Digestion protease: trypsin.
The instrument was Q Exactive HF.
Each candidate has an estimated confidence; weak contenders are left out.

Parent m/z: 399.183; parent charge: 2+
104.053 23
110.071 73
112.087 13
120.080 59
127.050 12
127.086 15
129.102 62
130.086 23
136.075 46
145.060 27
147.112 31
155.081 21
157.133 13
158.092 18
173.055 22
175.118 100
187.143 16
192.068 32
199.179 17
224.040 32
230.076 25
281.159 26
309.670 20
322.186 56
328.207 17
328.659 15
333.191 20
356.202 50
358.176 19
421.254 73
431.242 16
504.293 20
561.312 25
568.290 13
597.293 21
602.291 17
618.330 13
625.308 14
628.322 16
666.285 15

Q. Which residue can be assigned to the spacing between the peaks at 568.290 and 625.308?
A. A difference of 57.018 is observed; it matches glycine (G), residue mass 57.021.

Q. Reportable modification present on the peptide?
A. Yes. To report: oxidation on M4.

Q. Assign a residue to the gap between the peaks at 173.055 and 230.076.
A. A difference of 57.021 is observed; it matches glycine (G), residue mass 57.021.

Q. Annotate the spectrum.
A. 175.118 = y1, 421.254 = y3, 120.080 = Imm-F, 322.186 = y2, 145.060 = a2, 230.076 = b3, 561.312 = y5-CH4SO, 104.053 = Imm-M, 173.055 = b2, 504.293 = y4-CH4SO, 158.092 = y1-NH3, 625.308 = y5, 112.087 = Imm-R-NH3, 568.290 = y4, 618.330 = y6-CH4SO

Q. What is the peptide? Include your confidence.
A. DGGM[+15.9949]VFR
Conf.: 99%
Competing matches: none in contention

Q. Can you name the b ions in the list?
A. b2 and b3.

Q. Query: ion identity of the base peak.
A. Assignment for m/z 175.118: y1, i.e. the last residue (R), charge 1+.